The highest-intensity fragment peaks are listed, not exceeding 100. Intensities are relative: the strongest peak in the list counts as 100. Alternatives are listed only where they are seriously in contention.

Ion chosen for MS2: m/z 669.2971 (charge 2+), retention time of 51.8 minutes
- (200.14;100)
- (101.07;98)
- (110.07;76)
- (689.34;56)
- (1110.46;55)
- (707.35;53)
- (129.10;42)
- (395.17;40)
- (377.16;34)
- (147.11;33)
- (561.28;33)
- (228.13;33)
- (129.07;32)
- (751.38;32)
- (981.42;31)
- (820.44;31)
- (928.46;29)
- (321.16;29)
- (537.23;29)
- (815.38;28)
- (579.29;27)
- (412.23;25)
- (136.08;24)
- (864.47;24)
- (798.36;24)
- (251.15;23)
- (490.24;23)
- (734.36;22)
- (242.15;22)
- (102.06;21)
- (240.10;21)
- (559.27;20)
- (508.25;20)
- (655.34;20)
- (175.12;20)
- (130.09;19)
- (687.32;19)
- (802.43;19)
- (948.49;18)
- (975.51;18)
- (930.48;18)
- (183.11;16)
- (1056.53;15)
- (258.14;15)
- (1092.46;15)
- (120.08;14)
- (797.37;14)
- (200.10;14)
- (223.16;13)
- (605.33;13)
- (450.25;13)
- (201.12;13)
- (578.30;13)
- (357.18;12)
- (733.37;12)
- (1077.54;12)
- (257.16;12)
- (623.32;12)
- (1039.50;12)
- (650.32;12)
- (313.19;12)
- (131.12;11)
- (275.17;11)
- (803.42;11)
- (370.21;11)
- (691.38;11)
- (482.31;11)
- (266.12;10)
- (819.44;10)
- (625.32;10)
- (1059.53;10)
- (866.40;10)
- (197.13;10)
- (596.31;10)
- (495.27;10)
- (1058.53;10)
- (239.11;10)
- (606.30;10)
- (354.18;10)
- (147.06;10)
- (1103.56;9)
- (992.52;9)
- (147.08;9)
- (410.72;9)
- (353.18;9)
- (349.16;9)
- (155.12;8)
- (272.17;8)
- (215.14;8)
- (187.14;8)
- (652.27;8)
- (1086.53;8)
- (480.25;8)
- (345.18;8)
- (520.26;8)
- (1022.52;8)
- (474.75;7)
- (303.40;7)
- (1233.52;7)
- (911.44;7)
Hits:
- NLEDDTLSEC[Propionamide]K, probability 99%
Bonds covered: 7 of 10; Protein: Zinc finger protein 638 (ZNF638, Q14966); Neutral mass: 1336.580 Da
Fragment matches: 147.11 y1+, 321.16 y2+, 537.23 y4+, 650.32 y5+, 866.40 y7+, 981.42 y8+, 1110.46 y9+, 228.13 b2+, 357.18 b3+, 129.10 y1-H2O+, 130.09 y1-NH3+, 1092.46 y9-H2O+, 200.14 a2+, 102.06 E immonium

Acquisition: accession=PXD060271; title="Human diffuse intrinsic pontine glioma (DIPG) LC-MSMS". Taxon: Homo sapiens. Proteins were subjected to digestion with trypsin. Acquired on Q Exactive HF with HCD.